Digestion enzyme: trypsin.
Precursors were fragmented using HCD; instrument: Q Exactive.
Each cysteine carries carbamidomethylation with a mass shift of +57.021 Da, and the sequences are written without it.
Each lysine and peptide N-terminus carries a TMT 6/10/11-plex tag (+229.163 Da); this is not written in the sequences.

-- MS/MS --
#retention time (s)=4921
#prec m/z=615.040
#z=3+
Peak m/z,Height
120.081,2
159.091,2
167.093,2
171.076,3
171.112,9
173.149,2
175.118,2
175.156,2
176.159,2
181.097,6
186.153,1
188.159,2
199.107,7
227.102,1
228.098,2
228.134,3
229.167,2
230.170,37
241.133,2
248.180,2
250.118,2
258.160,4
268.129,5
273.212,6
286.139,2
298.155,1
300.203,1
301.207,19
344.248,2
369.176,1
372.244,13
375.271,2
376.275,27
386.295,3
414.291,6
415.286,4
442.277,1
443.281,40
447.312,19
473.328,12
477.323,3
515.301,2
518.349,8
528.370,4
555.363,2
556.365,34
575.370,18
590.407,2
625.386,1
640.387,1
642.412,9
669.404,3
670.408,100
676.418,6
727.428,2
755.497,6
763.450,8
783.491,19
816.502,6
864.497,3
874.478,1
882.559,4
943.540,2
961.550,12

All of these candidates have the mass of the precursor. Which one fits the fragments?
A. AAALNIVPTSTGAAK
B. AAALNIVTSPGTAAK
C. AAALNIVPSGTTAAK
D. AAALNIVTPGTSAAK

Answer: A

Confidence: 0.99
Fragment matches: 171.112 = int. PT-28; 181.097 = int. PT-18; 199.107 = int. PT; 228.134 = int. LN; 230.170 = intact tag; 268.129 = int. PTS-18; 273.212 = a(1); 286.139 = int. PTS; 301.207 = b(1); 344.248 = a(2); 372.244 = b(2); 376.275 = y(1); 415.286 = a(3); 443.281 = b(3); 447.312 = y(2); 518.349 = y(3); 528.370 = a(4); 556.365 = b(4); 575.370 = y(4); 642.412 = a(5); 670.408 = b(5); 676.418 = y(5); 727.428 = y(13)-18^2; 755.497 = a(6); 763.450 = y(6); 783.491 = b(6); 864.497 = y(7); 882.559 = b(7); 943.540 = y(8)-18; 961.550 = y(8)